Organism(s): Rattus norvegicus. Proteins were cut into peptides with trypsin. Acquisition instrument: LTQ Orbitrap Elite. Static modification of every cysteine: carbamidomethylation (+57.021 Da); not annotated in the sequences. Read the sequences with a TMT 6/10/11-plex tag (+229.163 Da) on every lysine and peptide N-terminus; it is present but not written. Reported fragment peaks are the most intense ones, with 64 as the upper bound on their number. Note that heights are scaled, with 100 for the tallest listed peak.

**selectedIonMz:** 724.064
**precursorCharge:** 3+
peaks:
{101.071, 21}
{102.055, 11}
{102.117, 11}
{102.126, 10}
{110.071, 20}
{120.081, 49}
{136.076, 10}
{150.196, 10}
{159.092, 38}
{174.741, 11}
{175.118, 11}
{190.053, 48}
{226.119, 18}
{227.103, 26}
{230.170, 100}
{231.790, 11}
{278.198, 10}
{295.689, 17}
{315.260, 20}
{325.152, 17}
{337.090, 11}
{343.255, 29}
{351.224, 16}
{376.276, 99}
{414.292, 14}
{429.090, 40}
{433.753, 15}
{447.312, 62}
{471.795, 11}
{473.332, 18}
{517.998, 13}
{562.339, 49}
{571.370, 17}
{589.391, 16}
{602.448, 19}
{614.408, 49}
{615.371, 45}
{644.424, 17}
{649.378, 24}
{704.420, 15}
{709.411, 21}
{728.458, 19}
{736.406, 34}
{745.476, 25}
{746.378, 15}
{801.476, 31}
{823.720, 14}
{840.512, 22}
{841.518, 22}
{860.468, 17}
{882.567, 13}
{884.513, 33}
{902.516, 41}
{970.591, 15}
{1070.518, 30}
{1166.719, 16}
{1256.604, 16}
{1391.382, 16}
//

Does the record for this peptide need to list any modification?
No, none.

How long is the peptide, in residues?
Its length is 18 residues.

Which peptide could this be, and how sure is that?
1. LGNTISSLFGGGTSSDAK (prob. 99%)

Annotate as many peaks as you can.
120.081	imm F
230.170	intact tag
315.260	a1
343.255	b1
376.276	y1
447.312	y2
562.339	y3
615.371	b4
649.378	y4
728.458	b5
736.406	y5
884.513	b7-H2O
902.516	b7

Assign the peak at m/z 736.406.
That's y5 at m/z 736.406, in other words the last 5 residues (SSDAK), charge 1+.

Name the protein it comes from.
Hypoxia up-regulated protein 1 (Hyou1, Q63617), residues 577 to 594.

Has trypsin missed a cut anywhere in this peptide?
Count: 0.

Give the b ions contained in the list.
b1, b4, b5 and b7.